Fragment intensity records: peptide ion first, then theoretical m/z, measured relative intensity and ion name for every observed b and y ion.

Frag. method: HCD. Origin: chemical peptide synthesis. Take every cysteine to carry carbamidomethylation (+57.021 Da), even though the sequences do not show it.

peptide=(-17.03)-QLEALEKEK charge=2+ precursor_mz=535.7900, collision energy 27
147.113   370 "y1+"
225.123   440 "b2+"
276.155   220 "y2+"
323.692   40 "y5++"
354.166   959 "b3+"
359.211   500 "y6++"
404.250   490 "y3+"
423.732   490 "y7++"
425.203   999 "b4+"
480.274   40 "y8++"
533.293   649 "y4+"
538.287   190 "b5+"
646.377   460 "y5+"
667.330   50 "b6+"
717.414   380 "y6+"
846.457   90 "y7+"
924.467   140 "b8+"

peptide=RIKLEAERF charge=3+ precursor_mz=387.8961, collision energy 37
166.086   280 "y1+"
226.119   70 "y3++"
256.189   230 "b4++"
270.192   679 "b2+"
320.711   20 "b5++"
322.187   270 "y2+"
398.287   999 "b3+"
451.230   250 "y3+"
511.371   60 "b4+"
522.267   999 "y4+"
651.310   819 "y5+"
764.394   180 "y6+"
892.489   20 "y7+"

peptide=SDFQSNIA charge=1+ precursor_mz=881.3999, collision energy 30
203.066   260 "b2+"
203.139   170 "y2+"
350.135   999 "b3+"
478.193   879 "b4+"
565.225   579 "b5+"
679.268   450 "b6+"
792.352   889 "b7+"

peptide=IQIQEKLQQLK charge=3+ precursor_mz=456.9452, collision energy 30
147.113   316 "y1+"
242.150   550 "b2+"
260.197   133 "y2+"
355.234   31 "b3+"
379.250   31 "y6++"
388.255   71 "y3+"
443.771   41 "y7++"
483.293   10 "b4+"
491.290   31 "b8++"
507.801   173 "y8++"
516.314   112 "y4+"
564.343   999 "y9++"
611.861   51 "b10++"
628.372   387 "y10++"
629.398   235 "y5+"
740.430   41 "b6+"
757.493   122 "y6+"
886.536   214 "y7+"
981.573   20 "b8+"
1014.594   92 "y8+"

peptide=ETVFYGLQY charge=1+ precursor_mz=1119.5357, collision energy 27
310.140   999 "y2+"
330.166   878 "b3+"
477.234   692 "b4+"
480.245   220 "y4+"
643.309   714 "y5+"
697.319   604 "b6+"
790.377   362 "y6+"
810.403   538 "b7+"
938.462   626 "b8+"

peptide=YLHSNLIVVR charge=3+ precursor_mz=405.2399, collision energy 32
175.119   380 "y1+"
187.132   20 "y3++"
274.187   180 "y2+"
373.256   999 "y3+"
414.214   100 "b3+"
469.283   10 "y8++"
486.340   240 "y4+"
501.246   30 "b4+"
520.300   10 "b9++"
615.289   160 "b5+"
713.467   20 "y6+"
728.373   190 "b6+"
800.499   30 "y7+"

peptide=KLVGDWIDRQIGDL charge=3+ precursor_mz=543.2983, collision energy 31
132.102   689 "y1+"
242.186   80 "b2+"
247.129   230 "y2+"
304.150   70 "y3+"
341.255   110 "b3+"
350.195   20 "b6++"
398.276   30 "b4+"
417.234   30 "y4+"
513.303   150 "b5+"
542.301   70 "b9++"
606.330   450 "b10++"
662.872   240 "b11++"
691.383   150 "b12++"
699.382   400 "b6+"
701.394   90 "y6+"
748.896   999 "b13++"
750.396   20 "y13++"
812.466   40 "b7+"
816.421   330 "y7+"
927.493   30 "b8+"
929.505   50 "y8+"

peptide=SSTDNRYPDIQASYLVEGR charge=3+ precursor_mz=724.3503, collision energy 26
175.071   77 "b2+"
175.119   15 "y1+"
232.140   154 "y2+"
361.183   215 "y3+"
368.703   31 "y6++"
460.251   507 "y4+"
511.767   92 "y9++"
518.720   154 "b9++"
568.309   31 "y10++"
573.336   615 "y5+"
575.262   169 "b10++"
639.291   384 "b11++"
661.290   77 "b6+"
674.349   123 "y12++"
674.810   277 "b12++"
718.326   277 "b13++"
736.399   461 "y6+"
799.858   31 "b14++"
823.431   860 "y7+"
824.353   184 "b7+"
833.931   46 "y14++"
856.400   61 "b15++"
890.952   108 "y15++"
894.468   999 "y8+"
948.466   184 "y16++"
998.990   184 "y17++"
1022.527   292 "y9+"
1036.433   338 "b9+"
1135.611   31 "y10+"
1149.517   338 "b10+"
1277.576   77 "b11+"

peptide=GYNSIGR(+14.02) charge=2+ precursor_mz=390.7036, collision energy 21
189.135   10 "y1+"
221.092   410 "b2+"
246.156   180 "y2+"
280.661   90 "y5++"
335.135   50 "b3+"
359.240   170 "y3+"
362.193   30 "y6++"
422.167   40 "b4+"
446.272   400 "y4+"
560.315   999 "y5+"

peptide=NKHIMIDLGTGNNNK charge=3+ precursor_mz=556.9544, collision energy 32
131.081   40 "y2++"
147.113   60 "y1+"
243.145   80 "b2+"
261.156   70 "y2+"
312.668   90 "b5++"
324.159   100 "y6++"
352.670   20 "y7++"
369.210   80 "b6++"
375.199   80 "y3+"
380.204   110 "b3+"
409.212   50 "y8++"
426.723   490 "b7++"
483.265   100 "b8++"
489.242   100 "y4+"
493.288   250 "b4+"
511.776   40 "b9++"
546.263   480 "y5+"
590.811   20 "b11++"
624.329   330 "b5+"
647.311   370 "y6+"
704.332   999 "y7+"
704.854   30 "b13++"
737.413   150 "b6+"
817.416   200 "y8+"
852.440   370 "b7+"
932.443   230 "y9+"
965.524   40 "b8+"
1022.545   40 "b9+"
1045.527   40 "y10+"
1176.568   20 "y11+"

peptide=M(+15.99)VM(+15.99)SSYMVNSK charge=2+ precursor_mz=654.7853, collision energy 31
147.113   210 "y1+"
234.145   290 "y2+"
247.111   490 "b2+"
348.188   719 "y3+"
394.146   220 "b3+"
447.256   380 "y4+"
531.733   120 "y9++"
578.297   430 "y5+"
741.360   390 "y6+"
828.392   360 "y7+"
862.314   50 "b7+"
915.424   999 "y8+"
961.383   40 "b8+"
1062.459   959 "y9+"
1161.528   120 "y10+"

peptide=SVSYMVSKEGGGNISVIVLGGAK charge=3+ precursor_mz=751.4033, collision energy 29
147.113   125 "y1+"
187.108   511 "b2+"
218.150   45 "y2+"
274.140   182 "b3+"
275.171   34 "y3+"
332.193   238 "y4+"
437.203   57 "b4+"
445.277   227 "y5+"
544.345   227 "y6+"
568.244   68 "b5+"
648.798   34 "b13++"
657.429   477 "y7+"
667.312   34 "b6+"
705.340   91 "b14++"
749.933   148 "y16++"
756.498   295 "y8+"
793.449   375 "y17++"
798.390   34 "b16++"
842.983   329 "y18++"
843.530   999 "y9+"
908.503   329 "y19++"
956.614   91 "y10+"
990.035   182 "y20++"
1011.482   68 "b9+"
1033.551   477 "y21++"
1125.525   57 "b11+"
1241.721   136 "y14+"
1296.589   136 "b13+"
1370.764   102 "y15+"
1585.891   34 "y17+"